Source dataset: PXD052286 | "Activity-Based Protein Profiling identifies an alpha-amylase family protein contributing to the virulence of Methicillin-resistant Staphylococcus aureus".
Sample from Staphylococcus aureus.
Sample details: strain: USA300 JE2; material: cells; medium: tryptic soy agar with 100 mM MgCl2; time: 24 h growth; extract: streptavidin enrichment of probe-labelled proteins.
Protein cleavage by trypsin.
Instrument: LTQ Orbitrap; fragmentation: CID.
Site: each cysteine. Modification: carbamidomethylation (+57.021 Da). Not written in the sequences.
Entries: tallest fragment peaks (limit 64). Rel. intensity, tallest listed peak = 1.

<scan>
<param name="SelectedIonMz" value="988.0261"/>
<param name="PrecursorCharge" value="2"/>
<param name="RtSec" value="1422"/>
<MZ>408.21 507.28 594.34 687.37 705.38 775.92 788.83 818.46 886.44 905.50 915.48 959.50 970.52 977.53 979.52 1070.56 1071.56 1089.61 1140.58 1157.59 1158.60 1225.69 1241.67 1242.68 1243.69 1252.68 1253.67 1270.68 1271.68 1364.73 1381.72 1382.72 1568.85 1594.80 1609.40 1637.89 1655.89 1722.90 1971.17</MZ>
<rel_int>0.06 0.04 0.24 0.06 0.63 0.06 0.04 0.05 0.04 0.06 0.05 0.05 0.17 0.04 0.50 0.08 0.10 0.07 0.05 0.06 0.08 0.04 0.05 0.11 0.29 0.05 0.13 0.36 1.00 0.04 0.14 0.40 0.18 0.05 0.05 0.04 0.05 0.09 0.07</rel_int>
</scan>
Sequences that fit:
  RPKPDYELASIPTVSSSK - 0.90
Modifications: none
Calculated mass: 1974.0422 Da
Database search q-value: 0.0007
Taxon: Staphylococcus aureus
Neutral mass: 1974.038 Da
Residues the ladder does not order: R1-D5, Y6-E7, L8-A9, P12-T13, S15-K18
Peak annotations: 408.21 y4; 507.28 y5; 594.34 b5; 687.37 y7-H2O; 705.38 y7; 775.92 b14-NH3²⁺; 818.46 y8; 886.44 b7; 905.50 y9; 959.50 y10-NH3; 979.52 precursor-NH3²⁺; 1070.56 b9; 1071.56 b9+i; 1089.61 y11; 1157.59 b10; 1158.60 b10+i; 1242.68 a11; 1252.68 b11-H2O; 1270.68 b11; 1381.72 y13